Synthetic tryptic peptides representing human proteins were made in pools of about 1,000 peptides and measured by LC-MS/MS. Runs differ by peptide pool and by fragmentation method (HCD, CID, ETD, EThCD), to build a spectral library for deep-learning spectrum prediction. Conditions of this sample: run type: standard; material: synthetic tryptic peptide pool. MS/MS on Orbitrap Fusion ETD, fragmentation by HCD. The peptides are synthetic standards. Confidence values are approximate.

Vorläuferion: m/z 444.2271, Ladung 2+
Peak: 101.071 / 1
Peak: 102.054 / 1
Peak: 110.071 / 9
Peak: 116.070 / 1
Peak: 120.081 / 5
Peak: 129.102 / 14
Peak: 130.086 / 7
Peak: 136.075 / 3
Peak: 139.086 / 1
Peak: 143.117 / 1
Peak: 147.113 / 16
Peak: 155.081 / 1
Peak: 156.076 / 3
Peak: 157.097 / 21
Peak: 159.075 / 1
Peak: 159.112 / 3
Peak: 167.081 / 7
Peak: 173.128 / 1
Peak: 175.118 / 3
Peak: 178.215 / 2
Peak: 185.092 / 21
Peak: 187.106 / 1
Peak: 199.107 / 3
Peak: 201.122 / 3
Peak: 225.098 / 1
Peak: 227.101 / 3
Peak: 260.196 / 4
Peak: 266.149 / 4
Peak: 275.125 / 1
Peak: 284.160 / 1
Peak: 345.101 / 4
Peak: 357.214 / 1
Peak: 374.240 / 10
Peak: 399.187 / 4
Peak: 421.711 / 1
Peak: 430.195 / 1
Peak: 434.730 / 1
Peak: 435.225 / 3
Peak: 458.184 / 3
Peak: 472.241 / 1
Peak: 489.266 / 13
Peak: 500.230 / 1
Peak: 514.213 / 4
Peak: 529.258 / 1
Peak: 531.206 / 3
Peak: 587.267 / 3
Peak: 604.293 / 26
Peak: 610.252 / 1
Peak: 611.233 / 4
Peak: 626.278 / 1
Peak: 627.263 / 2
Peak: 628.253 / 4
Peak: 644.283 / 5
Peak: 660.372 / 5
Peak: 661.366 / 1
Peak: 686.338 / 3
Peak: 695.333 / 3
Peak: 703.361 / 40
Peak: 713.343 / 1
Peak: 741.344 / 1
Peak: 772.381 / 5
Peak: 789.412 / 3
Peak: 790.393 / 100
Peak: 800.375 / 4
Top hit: PSVDDNLK [0.50]; alternatively PSVDDNIK [0.50]
Mass alone cannot separate the I and L versions.
Marked peaks (first sequence): y(7) 790.393 | y(6) 703.361 | y(5) 604.293 | a(2) 157.097 | b(2) 185.092 | y(1) 147.113 | y(1)-H2O 129.102 | y(4) 489.266 | y(3) 374.240 | y(1)-NH3 130.086 | b(2)-H2O 167.081 | y(7)-H2O 772.381 | b(4) 399.187 | b(6) 628.253 | internal-DDN 345.101 | y(2) 260.196 | b(5) 514.213 | b(3)-H2O 266.149 | b(6)-NH3 611.233 | precursor-H2O²⁺ 435.225 | internal-DDNL 458.184 | y(5)-NH3 587.267 | internal-SV-CO 159.112 | y(6)-NH3 686.338 | y(3)-NH3 357.214 | internal-SV 187.106 | b(6)-H2O 610.252 | b(3) 284.160 | a(7) 713.343 | b(7) 741.344 | y(4)-NH3 472.241